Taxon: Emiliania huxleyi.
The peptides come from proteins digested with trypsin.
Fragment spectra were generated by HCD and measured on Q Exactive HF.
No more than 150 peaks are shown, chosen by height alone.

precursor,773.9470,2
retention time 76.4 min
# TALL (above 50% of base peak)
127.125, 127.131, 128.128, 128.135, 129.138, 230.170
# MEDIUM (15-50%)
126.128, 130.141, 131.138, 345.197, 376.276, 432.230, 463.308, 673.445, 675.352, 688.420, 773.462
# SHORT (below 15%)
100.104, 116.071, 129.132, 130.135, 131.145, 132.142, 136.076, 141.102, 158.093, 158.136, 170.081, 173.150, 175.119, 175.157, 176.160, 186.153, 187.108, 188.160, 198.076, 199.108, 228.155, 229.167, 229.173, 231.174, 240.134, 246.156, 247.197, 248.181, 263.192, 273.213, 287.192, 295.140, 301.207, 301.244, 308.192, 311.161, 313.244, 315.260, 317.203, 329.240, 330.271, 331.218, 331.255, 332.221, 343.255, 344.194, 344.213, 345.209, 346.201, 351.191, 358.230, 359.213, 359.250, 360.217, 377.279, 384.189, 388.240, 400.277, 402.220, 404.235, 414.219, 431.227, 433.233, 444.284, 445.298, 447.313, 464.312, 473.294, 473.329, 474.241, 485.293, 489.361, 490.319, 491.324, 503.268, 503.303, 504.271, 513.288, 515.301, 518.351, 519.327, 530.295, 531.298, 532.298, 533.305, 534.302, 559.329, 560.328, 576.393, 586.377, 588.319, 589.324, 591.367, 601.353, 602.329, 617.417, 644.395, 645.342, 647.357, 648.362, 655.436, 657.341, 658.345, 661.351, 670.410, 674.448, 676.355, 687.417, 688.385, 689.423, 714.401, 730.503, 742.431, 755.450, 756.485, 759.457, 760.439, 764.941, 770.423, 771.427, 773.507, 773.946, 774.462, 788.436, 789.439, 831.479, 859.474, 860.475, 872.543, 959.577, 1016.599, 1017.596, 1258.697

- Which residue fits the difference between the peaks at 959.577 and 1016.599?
  Spacing 57.022 -> glycine (G), residue mass 57.021.

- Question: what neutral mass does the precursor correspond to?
  Evaluating 2 × (m/z − 1.00728) gives 1545.879 Da.

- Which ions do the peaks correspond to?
    376.276 y1
  490.319 y2
  591.367 y3
  688.420 y4
  759.457 y5
  872.543 y6
  959.577 y7
  1016.599 y8
  345.197 b1
  432.230 b2
  531.298 b3
  588.319 b4
  675.352 b5
  788.436 b6
  859.474 b7
  359.250 y1-NH3
  473.294 y2-NH3
  670.410 y4-H2O
  742.431 y5-NH3
  414.219 b2-H2O
  513.288 b3-H2O
  657.341 b5-H2O
  770.423 b6-H2O
  317.203 a1
  404.235 a2
  503.303 a3
  560.328 a4
  647.357 a5
  760.439 a6
  831.479 a7
  764.941 prec-H2O²⁺
  773.946 prec²⁺
  187.108 internal SV
  199.108 internal PT
  384.189 internal APTN
  230.170 intact tag
  126.128 reporter
  127.125 reporter
  127.131 reporter
  128.128 reporter
  128.135 reporter
  129.132 reporter
  129.138 reporter
  130.135 reporter
  130.141 reporter
  131.138 reporter
  131.145 reporter
  132.142 reporter M+1
  231.174 intact tag M+1
  346.201 b1 M+1
  377.279 y1 M+1
  433.233 b2 M+1
  491.324 y2 M+1
  532.298 b3 M+1
  589.324 b4 M+1
  648.362 a5 M+1
  658.345 b5-H2O M+1
  676.355 b5 M+1
  689.423 y4 M+1
  771.427 b6-H2O M+1
  789.439 b6 M+1
  860.475 b7 M+1
  1017.596 y8 M+1

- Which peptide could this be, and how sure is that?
  1) [TMT6plex]-DSVGSIAPTNK[TMT6plex] 99%

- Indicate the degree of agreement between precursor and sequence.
  That is an error of +1.7 ppm, since the calculated m/z is 773.9457.

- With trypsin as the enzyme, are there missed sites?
  Count: 0.

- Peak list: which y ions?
  y1, y2, y3, y4, y5, y6, y7 and y8.

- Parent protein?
  Uncharacterized protein (EMIHUDRAFT_95010, R1E2D8), residues 526 to 536 (other genes whose proteins hold it: 1).